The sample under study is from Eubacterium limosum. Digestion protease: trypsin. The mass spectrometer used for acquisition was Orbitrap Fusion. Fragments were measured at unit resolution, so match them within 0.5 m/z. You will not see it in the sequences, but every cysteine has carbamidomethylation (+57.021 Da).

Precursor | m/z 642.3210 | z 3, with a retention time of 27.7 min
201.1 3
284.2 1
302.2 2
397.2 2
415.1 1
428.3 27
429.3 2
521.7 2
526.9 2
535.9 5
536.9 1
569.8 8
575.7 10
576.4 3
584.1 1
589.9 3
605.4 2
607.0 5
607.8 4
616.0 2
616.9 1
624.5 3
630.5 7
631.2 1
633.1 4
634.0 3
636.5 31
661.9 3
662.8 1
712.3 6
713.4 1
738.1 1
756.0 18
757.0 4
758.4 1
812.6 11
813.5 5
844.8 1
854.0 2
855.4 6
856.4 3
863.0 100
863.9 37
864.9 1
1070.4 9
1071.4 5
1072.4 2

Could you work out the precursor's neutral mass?
That works out to 1923.941 Da: (m/z − 1.00728) × 3.

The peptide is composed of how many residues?
17 residues long.

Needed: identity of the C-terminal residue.
Arginine [R].

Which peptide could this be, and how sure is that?
SITLSTLHGCPPDEIER - 0.99

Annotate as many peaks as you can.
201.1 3 b2
284.2 1 n/a
302.2 2 n/a
397.2 2 b4-H2O
415.1 1 n/a
428.3 27 y7(2+)
429.3 2 n/a
521.7 2 n/a
526.9 2 b10-H2O(2+)
535.9 5 b10(2+)
536.9 1 n/a
569.8 8 y15-H2O(3+)
575.7 10 y15(3+) or b11-H2O(2+)
576.4 3 n/a
584.1 1 n/a
589.9 3 n/a
605.4 2 y10(2+)
607.0 5 n/a
607.8 4 n/a
616.0 2 n/a
616.9 1 n/a
624.5 3 n/a
630.5 7 n/a
631.2 1 n/a
633.1 4 b12(2+)
634.0 3 n/a
636.5 31 precursor-H2O(3+)
661.9 3 y11(2+)
662.8 1 n/a
712.3 6 y12(2+)
713.4 1 n/a
738.1 1 n/a
756.0 18 y13(2+)
757.0 4 n/a
758.4 1 n/a
812.6 11 y14(2+)
813.5 5 n/a
844.8 1 n/a
854.0 2 y15-H2O(2+)
855.4 6 y7
856.4 3 y7 iso1
863.0 100 y15(2+)
863.9 37 n/a
864.9 1 n/a
1070.4 9 b10
1071.4 5 b10 iso1
1072.4 2 n/a